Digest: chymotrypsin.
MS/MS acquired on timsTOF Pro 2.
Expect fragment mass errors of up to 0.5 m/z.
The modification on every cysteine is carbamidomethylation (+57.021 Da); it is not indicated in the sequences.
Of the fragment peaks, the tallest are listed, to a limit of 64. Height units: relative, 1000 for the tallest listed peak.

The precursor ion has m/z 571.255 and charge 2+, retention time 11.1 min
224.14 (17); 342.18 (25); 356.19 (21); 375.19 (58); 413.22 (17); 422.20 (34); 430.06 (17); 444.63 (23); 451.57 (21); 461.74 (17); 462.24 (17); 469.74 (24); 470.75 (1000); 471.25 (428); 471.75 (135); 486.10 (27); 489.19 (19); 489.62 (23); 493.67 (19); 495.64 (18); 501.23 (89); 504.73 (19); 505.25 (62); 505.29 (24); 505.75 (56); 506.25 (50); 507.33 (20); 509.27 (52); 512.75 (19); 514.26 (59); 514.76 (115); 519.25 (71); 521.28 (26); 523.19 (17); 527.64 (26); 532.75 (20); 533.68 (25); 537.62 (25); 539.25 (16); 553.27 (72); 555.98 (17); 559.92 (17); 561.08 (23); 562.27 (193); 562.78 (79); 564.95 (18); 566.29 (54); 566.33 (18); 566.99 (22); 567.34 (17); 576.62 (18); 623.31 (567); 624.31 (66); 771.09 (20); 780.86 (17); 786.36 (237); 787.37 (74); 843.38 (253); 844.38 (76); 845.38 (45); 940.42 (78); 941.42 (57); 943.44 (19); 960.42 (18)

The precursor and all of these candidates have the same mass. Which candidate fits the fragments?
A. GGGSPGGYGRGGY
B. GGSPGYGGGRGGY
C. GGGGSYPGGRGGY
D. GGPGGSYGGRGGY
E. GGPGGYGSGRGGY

Selected: B, GGSPGYGGGRGGY. Ion types: b and y; matched: 8 for A, 13 for B, 7 for C, 6 for D and 4 for E.

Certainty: 99%
Peak labels:
mz,ion
509.27,y5
566.29,y6
623.31,y7
786.36,y8
843.38,y9
422.20,y9(2+)
940.42,y10
470.75,y10(2+)
514.26,y11(2+)
356.19,b5
519.25,b6
501.23,b6-H2O
562.27,p-H2O(2+)
624.31,y7 13C
787.37,y8 13C
844.38,y9 13C
941.42,y10 13C